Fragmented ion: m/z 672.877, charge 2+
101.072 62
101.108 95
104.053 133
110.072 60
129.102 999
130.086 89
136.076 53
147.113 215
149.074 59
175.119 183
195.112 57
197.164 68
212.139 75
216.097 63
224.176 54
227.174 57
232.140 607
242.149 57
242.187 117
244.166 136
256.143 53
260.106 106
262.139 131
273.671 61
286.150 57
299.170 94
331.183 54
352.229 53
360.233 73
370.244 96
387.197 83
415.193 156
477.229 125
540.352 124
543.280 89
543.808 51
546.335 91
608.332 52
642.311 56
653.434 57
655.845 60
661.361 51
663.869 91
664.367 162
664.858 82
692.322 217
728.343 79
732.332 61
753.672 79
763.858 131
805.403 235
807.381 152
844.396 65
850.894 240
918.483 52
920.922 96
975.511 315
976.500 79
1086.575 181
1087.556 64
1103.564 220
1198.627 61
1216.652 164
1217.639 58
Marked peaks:
- y1 +K, 147.11
- y2 +D, 262.14
- y4 +SQ, 477.23
- y6 +SQ, 692.32
- y7 +L, 805.40
- y8 +I, 918.48
- y9 +G, 975.51
- y10 +Q, 1103.56
- y11 +L, 1216.65
- b2 +KL, 242.19
- b3 +Q, 370.24
- b5 +GI, 540.35
- b6 +L, 653.43
- b11, 1198.63
- y1-H2O, 129.10
- y1-NH3, 130.09
- y10-H2O++, 543.28
- b2-H2O, 224.18
- b3-H2O, 352.23
- a1, 101.11
- prec-H2O++, 663.87
- prec-NH3++, 664.37
- internal LQG, 299.17
- immonium Q, 101.07
Candidates, best first:
1. KLQGILSQSQDK | firm, 99%
Modifications: none | Share of listed intensity explained: 50% | Residues the ladder does not order: S7-Q8, S9-Q10

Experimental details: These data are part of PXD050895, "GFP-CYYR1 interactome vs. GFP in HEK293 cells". The sample analysed here came from Homo sapiens. Conditions of this sample: strain: HEK293; material: cell lysate; extract: GFP-Trap affinity pull-down. The digestion used trypsin. Mass spectrometer Q Exactive HF-X, fragmentation HCD.